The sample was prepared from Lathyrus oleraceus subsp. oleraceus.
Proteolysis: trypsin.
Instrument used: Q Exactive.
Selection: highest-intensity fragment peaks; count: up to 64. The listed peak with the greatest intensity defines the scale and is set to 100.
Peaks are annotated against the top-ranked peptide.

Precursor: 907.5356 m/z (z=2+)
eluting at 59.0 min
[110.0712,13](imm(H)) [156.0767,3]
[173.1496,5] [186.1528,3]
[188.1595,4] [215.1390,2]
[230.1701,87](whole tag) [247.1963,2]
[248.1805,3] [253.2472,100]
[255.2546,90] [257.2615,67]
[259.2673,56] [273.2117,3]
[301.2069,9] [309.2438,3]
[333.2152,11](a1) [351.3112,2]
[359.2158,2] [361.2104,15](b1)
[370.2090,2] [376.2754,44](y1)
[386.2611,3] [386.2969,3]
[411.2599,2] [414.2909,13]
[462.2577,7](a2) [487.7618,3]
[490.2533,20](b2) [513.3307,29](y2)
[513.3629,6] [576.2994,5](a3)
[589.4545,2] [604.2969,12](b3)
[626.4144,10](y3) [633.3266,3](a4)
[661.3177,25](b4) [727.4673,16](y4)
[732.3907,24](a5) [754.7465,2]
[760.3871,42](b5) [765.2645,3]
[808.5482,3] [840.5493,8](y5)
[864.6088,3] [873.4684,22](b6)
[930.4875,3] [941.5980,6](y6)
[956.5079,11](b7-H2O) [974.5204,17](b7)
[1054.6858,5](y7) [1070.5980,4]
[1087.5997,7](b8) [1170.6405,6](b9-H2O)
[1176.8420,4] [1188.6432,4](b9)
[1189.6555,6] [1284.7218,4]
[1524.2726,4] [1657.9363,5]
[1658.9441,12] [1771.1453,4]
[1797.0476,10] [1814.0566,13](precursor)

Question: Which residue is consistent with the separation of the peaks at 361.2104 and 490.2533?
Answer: The gap equals 129.0429 and corresponds to glutamate (E), which has a residue mass of 129.0426.

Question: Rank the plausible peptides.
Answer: [+229.1629]-MENGVLTLTLHK[+229.1629], 99%